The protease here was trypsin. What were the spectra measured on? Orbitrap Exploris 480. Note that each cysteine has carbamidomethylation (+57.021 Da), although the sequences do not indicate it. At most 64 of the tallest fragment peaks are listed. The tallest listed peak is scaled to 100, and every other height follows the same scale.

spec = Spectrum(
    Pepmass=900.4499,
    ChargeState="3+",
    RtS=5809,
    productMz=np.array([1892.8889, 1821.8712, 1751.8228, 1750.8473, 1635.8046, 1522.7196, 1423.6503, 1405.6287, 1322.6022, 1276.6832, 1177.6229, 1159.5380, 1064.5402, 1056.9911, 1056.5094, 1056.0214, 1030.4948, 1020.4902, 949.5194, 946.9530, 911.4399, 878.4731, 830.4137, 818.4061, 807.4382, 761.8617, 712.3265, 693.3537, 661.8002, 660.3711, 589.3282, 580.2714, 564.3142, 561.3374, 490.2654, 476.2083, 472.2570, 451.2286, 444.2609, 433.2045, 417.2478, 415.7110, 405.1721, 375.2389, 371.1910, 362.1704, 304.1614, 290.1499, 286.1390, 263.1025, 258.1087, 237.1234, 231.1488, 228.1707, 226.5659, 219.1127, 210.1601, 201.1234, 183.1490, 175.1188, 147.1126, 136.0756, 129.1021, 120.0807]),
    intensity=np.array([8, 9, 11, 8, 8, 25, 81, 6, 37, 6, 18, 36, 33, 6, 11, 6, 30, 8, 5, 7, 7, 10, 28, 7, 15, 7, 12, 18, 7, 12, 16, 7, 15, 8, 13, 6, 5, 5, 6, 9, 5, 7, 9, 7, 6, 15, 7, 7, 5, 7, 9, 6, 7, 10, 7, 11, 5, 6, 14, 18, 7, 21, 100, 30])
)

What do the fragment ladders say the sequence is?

The precursor sits at m/z 900.4499 with charge 3+, so the neutral mass is 2698.328 Da.

y series, C-terminal end first, starting from the mass of water plus a proton (19.018):
y1 175.1188: +156.1010 = R
y2 304.1614: +129.0426 = E
y3 417.2478: +113.0864 = L/I
y4 564.3142: +147.0664 = F
y5 693.3537: +129.0395 = E
y6 830.4137: +137.0600 = H
y8 1030.4948: +200.0811 = a gap, perhaps A + E
y9 1159.5380: +129.0432 = E
y10 1322.6022: +163.0642 = Y
y11 1423.6503: +101.0481 = T
y12 1522.7196: +99.0693 = V
y13 1635.8046: +113.0850 = L/I
y(n) 1821.8712: +186.0666 = a gap, perhaps W, or A + D, or E + G
y(n) 1892.8889: +71.0177 = A
How far from the last y ion to MH+? 806.45 = an unresolved gap

The b series is read from the N-terminus and starts from a proton (1.007):
b2 228.1707: +227.1634 = a gap, perhaps K + V
b3 375.2389: +147.0682 = F
b4 490.2654: +115.0265 = D
b5 589.3282: +99.0628 = V
b6 660.3711: +71.0429 = A
b7 807.4382: +147.0671 = F
b8 878.4731: +71.0349 = A
b9 949.5194: +71.0463 = A
b10 1064.5402: +115.0208 = D
b11 1177.6229: +113.0827 = L/I
b12 1276.6832: +99.0603 = V

Putting the steps together: [227.1634]FDVAFAADLVTYE[200.0811]HEFLER. This is not a full sequence. Leu and Ile weigh the same, so both are written L.

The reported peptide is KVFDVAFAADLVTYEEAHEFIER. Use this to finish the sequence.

KV accounts for the 227.1634 gap (calc. 227.163).
EA accounts for the 200.0811 gap (calc. 200.080).
Whole peptide: calculated 2698.328 Da, measured 2698.328.

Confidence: secure
Fragment annotation:
y(11) 1423.6503
y(10) 1322.6022
y(9) 1159.5380
b(10) 1064.5402
imm(F) 120.0807
y(8) 1030.4948
y(6) 830.4137
y(12) 1522.7196
imm(Y) 136.0756
y(5) 693.3537
b(11) 1177.6229
y(1) 175.1188
b(5) 589.3282
y(4) 564.3142
VFD internal 362.1704
b(7) 807.4382
b(4) 490.2654
y(11) 2+ 712.3265
b(6) 660.3711
AF internal 219.1127
b(8) 878.4731
b(2) 228.1707
FDVA internal 433.2045
y(15) 1821.8712
AAD internal 258.1087
a(5) 561.3374
y(13) 1635.8046
y(16) 1892.8889
y(17) 2+ 1020.4902
y(10) 2+ 661.8002
y(16) 2+ 946.9530
y(9) 2+ 580.2714
y(2) 304.1614
y(6) 2+ 415.7110
y(12) 2+ 761.8617
AFA internal 290.1499
y(13) 2+ 818.4061
FD internal 263.1025
b(3) 375.2389
y(15) 2+ 911.4399
VT internal 201.1234
b(4)-NH3 2+ 237.1234
b(12) 1276.6832
y(11)-H2O 1405.6287
AADL internal 371.1910
DVA internal 286.1390
y(3) 417.2478
y(7) 2+ 451.2286
b(9) 949.5194
b(2)-H2O 210.1601
b(4)-H2O 472.2570